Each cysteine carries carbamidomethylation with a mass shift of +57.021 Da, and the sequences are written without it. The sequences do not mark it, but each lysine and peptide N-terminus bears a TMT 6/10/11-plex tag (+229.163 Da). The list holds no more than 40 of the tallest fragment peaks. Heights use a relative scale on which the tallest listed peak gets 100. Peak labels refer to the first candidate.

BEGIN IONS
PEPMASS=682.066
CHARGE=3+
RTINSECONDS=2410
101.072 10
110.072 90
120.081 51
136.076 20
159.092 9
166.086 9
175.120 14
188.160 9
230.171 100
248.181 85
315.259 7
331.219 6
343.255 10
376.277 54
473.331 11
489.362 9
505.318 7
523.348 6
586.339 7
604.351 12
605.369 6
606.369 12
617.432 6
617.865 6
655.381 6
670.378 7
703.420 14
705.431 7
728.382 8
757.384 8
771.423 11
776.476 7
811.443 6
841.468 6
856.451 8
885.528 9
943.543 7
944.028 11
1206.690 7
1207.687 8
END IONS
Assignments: 376.277 -> y1 | 505.318 -> y2 | 606.369 -> y3 | 705.431 -> y4 | 776.476 -> y5 | 670.378 -> b9++ | 811.443 -> b4-NH3 | 101.072 -> imm. Q | 159.092 -> imm. W | 230.171 -> cleaved tag
Possible sequences:
- QQWRPVLMAVTEK - 0.90
PTMs: only the fixed ones | Calculated monoisotopic mass: 2043.1705 Da | Share of listed intensity explained: 32% | Protein: Beta-2-syntrophin (SNTB2, Q13425) | Residues: 343-355 | Species: Homo sapiens

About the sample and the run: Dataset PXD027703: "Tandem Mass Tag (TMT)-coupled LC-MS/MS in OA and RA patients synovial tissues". In terms of species, the sample is from Homo sapiens. Sample conditions: run type: fraction series; material: synovial tissue; mixed groups: rheumatoid arthritis pools and osteoarthritis pools; extract: high pH reversed-phase peptide fraction. Proteins were digested with trypsin. Run on Q Exactive, fragmented with HCD.